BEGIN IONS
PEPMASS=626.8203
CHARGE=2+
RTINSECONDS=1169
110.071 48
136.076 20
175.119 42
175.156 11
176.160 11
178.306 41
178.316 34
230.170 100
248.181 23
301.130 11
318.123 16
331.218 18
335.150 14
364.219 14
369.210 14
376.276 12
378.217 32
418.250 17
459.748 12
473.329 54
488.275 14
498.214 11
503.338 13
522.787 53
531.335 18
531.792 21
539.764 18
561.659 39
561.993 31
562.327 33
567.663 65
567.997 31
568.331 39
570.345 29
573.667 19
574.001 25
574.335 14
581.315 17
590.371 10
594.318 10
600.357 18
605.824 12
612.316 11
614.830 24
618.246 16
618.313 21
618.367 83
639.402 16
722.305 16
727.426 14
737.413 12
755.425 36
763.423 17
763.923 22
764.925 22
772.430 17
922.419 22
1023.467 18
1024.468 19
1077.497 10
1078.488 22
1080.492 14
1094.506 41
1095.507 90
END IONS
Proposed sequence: [TMT6plex]-TSLSHYC[Carbamidomethyl]R, probability 99%
Molecular formula: C50[13C]4H86N15[15N]O16S | Calculated mass: 1251.6233 Da | Share of listed intensity explained: 38% | From protein: Ribulose bisphosphate carboxylase large chain (rbcL, O03042) | Position in protein: 278-285 | Precursor neutral mass: 1251.626 Da | Specificity: one end was not made by the enzyme | Order not shown by the fragments: none
Annotated peaks: 110.071 [immonium H] | 136.076 [immonium Y] | 175.119 [y1] | 230.170 [intact tag] | 318.123 [y2-17] | 331.218 [b1] | 335.150 [y2] | 369.210 [b5-18(2+)] | 378.217 [b5(2+)] | 418.250 [b2] | 459.748 [b6(2+)] | 498.214 [y3] | 503.338 [a3] | 531.335 [b3] | 539.764 [b7(2+)] | 590.371 [a4] | 600.357 [b4-18] | 618.246 [y4-17] | 618.367 [b4] | 722.305 [y5] | 727.426 [a5] | 737.413 [b5-18] | 755.425 [b5] | 922.419 [y7]

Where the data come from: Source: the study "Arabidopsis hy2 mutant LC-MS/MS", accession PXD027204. The sample originates from Arabidopsis thaliana. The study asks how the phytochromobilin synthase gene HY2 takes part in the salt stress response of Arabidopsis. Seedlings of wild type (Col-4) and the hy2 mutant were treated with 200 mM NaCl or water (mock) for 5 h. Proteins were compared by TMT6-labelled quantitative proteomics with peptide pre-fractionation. Sample conditions: strain: Col-4; material: seedlings; genotype: wild type; medium: half-strength Murashige and Skoog, 1% sucrose, agar; fraction: 5. Proteolysis: trypsin. Spectra from Orbitrap Fusion Lumos, fragmentation method HCD.